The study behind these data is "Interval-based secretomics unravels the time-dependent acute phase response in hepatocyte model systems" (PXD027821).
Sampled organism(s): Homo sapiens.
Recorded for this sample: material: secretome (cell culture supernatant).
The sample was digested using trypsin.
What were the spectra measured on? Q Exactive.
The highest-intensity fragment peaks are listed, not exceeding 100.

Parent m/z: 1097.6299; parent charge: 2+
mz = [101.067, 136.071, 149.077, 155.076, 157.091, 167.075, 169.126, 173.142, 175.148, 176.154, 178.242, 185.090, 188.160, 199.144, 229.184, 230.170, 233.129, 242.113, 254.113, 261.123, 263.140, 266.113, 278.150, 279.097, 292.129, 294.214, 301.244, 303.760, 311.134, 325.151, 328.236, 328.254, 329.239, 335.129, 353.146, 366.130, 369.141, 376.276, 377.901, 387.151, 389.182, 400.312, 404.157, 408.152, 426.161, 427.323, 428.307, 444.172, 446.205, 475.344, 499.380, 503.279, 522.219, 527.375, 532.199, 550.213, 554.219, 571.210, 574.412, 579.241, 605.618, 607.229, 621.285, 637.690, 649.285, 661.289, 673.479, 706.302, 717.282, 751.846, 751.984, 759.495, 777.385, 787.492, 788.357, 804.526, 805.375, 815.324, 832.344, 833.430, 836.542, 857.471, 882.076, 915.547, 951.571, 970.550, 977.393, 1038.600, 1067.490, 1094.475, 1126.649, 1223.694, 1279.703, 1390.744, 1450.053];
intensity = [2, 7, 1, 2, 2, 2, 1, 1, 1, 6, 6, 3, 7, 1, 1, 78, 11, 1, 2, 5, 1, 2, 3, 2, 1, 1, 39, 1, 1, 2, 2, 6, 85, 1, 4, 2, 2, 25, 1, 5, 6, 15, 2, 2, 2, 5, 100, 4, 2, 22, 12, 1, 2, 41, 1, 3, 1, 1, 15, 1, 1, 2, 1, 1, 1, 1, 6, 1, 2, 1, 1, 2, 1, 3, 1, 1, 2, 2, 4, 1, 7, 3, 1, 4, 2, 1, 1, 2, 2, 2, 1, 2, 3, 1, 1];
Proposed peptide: [TMT6plex]-VVVPYQGPSSDYVVVK[TMT6plex] (99%)
PTMs: a TMT 6/10/11-plex tag on the N-terminus and a TMT 6/10/11-plex tag on K16
Chemical formula: C97[13C]8H166N20[15N]2O28
Explained intensity: 80%
Source protein: Sortilin-related receptor (SORL1, Q92673)
Position in protein: 1911-1926
Protein's organism: Homo sapiens
Order not shown by the fragments: P4-Y5, G7-S9
Fragment assignments: 185.09 -> int PS, 199.14 -> int VV, 230.17 -> tag ion, 233.13 -> int PY-CO, 242.11 -> int GPS, 261.12 -> int PY, 263.14 -> int YV, 279.10 -> int DY, 292.13 -> int YQ, 301.24 -> a1, 329.24 -> b1, 366.13 -> int SDY, 376.28 -> y1, 387.15 -> int PSSD, 389.18 -> int PYQ, 400.31 -> a2, 428.31 -> b2, 446.21 -> int PYQG, 475.34 -> y2, 499.38 -> a3, 527.38 -> b3, 550.21 -> int PSSDY, 574.41 -> y3, 649.29 -> int PSSDYV, 673.48 -> y4, 759.50 -> a5, 787.49 -> b5, 836.54 -> y5, 915.55 -> b6, 951.57 -> y6, 1038.60 -> y7, 1279.70 -> y10, 1390.74 -> y11-NH3